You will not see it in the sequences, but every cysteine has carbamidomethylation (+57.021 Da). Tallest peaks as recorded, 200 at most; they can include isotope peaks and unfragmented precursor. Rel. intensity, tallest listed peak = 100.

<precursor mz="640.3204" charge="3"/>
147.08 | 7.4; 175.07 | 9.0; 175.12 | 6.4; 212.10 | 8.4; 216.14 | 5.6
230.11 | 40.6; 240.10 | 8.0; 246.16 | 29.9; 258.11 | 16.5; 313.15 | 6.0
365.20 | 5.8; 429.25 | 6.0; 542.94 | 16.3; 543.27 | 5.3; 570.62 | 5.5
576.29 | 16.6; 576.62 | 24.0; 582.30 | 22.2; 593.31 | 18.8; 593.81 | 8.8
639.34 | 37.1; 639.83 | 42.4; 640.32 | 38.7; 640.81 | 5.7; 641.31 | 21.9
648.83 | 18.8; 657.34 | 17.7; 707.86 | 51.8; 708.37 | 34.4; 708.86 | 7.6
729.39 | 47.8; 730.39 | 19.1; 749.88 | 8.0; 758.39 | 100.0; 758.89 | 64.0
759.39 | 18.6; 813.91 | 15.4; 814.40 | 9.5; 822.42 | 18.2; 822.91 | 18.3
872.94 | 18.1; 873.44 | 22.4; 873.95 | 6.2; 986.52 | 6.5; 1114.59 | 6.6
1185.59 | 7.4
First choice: SSTQTTQAQEKPKEEAR
Match confidence: 99%
Other contenders: none found
Modifications: none; Formula: C77H131N25O32; Error: +0.1 ppm; Explained intensity: 76%; Bond coverage: 12 of 16; Protein's organism: Nasonia vitripennis
Labelled peaks:
175.12 → y1
246.16 → y2
729.39 → y6
365.20 → y6++
429.25 → y7++
986.52 → y8
1114.59 → y9
593.31 → y10++
657.34 → y11++
707.86 → y12++
758.39 → y13++
822.42 → y14++
872.94 → y15++
582.30 → y15+++
175.07 → b2
648.83 → y11-NH3++
749.88 → y13-NH3++
813.91 → y14-NH3++
258.11 → b3-H2O
147.08 → a2
640.32 → p+++
212.10 → internal-TQ-H2O
230.11 → internal-TQ
593.81 → y10++ M+1
708.37 → y12++ M+1
730.39 → y6 M+1
758.89 → y13++ M+1
759.39 → y13++ M+2
822.91 → y14++ M+1
873.44 → y15++ M+1

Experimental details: The sample analysed here came from Nasonia vitripennis. Peptides were generated by digestion with trypsin. The mass spectrometer was Q Exactive HF.